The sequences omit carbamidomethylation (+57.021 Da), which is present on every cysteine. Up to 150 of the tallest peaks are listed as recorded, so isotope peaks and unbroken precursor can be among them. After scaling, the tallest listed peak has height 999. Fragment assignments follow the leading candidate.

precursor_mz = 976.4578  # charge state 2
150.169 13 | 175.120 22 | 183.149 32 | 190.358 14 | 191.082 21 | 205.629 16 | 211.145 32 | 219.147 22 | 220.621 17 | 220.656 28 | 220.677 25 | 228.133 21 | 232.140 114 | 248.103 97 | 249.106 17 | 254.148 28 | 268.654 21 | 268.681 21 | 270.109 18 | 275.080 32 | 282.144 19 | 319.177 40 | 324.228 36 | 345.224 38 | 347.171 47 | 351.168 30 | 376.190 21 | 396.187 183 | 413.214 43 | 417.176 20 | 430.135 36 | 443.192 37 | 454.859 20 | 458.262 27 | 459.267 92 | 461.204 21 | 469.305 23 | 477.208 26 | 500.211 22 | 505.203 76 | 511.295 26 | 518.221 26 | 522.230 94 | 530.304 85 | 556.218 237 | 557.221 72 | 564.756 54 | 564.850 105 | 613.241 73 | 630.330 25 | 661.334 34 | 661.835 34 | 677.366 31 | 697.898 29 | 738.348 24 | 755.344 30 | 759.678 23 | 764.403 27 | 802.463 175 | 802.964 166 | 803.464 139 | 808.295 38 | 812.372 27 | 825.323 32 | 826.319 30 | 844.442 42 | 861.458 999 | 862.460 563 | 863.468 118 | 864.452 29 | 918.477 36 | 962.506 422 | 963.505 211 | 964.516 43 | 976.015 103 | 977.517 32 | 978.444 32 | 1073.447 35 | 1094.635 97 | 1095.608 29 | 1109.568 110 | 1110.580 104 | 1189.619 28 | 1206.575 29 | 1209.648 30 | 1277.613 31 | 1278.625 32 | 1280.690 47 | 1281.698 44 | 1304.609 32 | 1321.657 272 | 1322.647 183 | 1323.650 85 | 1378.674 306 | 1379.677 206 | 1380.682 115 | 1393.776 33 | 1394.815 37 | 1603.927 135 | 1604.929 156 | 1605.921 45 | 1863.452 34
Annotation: 175.120 y1 +R, 232.140 y2 +G, 345.224 y3 +L, 459.267 y4 +N, 530.304 y5 +A, 677.366 y6 +F, 764.403 y7 +S, 861.458 y8 +P, 962.506 y9 +T, 1109.568 y10 +F, 1321.657 y12 +PD, 661.334 y12²⁺, 1378.674 y13 +G, 413.214 b4, 282.144 b3-NH3, 396.187 b4-NH3, 556.218 b5-NH3, 613.241 b6-NH3, 825.323 b8-NH3, 228.133 internal-IN, 270.109 internal-GPD, 275.080 internal-NC, 417.176 internal-GPDF, 461.204 internal-PDFT, 557.221 b5-NH3 iso1, 661.835 y12²⁺ iso1, 826.319 b8-NH3 iso1, 862.460 y8 iso1, 863.468 y8 iso2, 963.505 y9 iso1, 964.516 y9 iso2, 1110.580 y10 iso1, 1379.677 y13 iso1, 1380.682 y13 iso2
Peptide matches:
* QGINCGPDFTPSFANLGR via the M+1 peak - 90%
Modified residues: only the fixed ones; Share of listed intensity explained: 59%; Protein match: Eukaryotic translation initiation factor 4 gamma 1 (EIF4G1, Q04637); Location: 658-675; Taxon: Homo sapiens; Precursor neutral mass: 1950.901 Da (M+1 peak)

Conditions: The sample was obtained from Homo sapiens. Recorded for this sample: strain: NB4; material: cells; medium: RPMI-1640; method: label-free nanoLC-MS/MS, Q Exactive, Top10 HCD. Method used for fragmentation: HCD.